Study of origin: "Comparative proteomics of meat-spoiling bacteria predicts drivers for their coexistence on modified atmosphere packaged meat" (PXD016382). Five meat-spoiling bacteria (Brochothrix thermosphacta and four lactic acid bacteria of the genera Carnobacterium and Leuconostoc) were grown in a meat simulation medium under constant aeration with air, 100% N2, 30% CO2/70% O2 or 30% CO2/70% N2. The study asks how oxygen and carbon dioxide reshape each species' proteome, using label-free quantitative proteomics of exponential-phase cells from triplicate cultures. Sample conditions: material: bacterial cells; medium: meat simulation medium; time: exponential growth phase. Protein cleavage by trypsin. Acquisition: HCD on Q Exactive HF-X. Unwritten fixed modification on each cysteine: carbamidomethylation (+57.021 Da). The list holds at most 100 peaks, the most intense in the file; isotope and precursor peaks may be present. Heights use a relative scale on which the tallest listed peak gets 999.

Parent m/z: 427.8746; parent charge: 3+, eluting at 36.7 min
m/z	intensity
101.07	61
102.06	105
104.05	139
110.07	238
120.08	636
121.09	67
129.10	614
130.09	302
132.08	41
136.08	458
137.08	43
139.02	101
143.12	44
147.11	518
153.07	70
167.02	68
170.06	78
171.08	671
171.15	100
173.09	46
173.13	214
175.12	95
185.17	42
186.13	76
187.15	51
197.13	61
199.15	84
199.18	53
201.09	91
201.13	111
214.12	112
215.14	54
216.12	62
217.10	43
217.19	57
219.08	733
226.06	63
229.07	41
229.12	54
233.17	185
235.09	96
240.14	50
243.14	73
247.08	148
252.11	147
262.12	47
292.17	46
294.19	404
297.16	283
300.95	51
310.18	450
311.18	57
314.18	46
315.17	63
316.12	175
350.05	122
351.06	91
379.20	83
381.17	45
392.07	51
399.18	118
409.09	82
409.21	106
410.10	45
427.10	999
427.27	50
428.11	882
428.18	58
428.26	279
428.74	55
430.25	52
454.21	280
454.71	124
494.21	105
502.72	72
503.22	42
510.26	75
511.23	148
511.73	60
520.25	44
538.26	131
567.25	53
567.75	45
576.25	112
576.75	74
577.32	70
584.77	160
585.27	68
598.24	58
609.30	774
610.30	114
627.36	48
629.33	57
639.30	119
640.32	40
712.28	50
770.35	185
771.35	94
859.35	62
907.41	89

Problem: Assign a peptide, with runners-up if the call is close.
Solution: LFNHMEAEYK
Estimated probability: 99%
Other possibilities: none found

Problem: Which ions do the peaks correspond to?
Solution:
ion	m/z
Imm-E	102.06
Imm-M	104.05
Imm-H	110.07
Imm-F	120.08
Imm-F isotope	121.09
y1-H2O	129.10
y1-NH3	130.09
Imm-Y	136.08
Imm-Y isotope	137.08
y1	147.11
a2	233.17
y2-H2O	292.17
y2	310.18
y2 isotope	311.18
internal FNH	399.18
y7++	454.21
y7++ isotope	454.71
y8-NH3++	502.72
y8-NH3++ isotope	503.22
y4	510.26
y8++	511.23
y8++ isotope	511.73
y9-NH3++	576.25
y9-NH3++ isotope	576.75
y9++	584.77
y9++ isotope	585.27
y5	639.30
y6	770.35
y6 isotope	771.35
y7	907.41

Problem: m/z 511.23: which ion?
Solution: The ion y8++ gives the peak at m/z 511.23; it corresponds to the last 8 residues (NHMEAEYK), charge 2+.

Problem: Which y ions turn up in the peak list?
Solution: y1, y2, y4, y5, y6, y7, y8 and y9.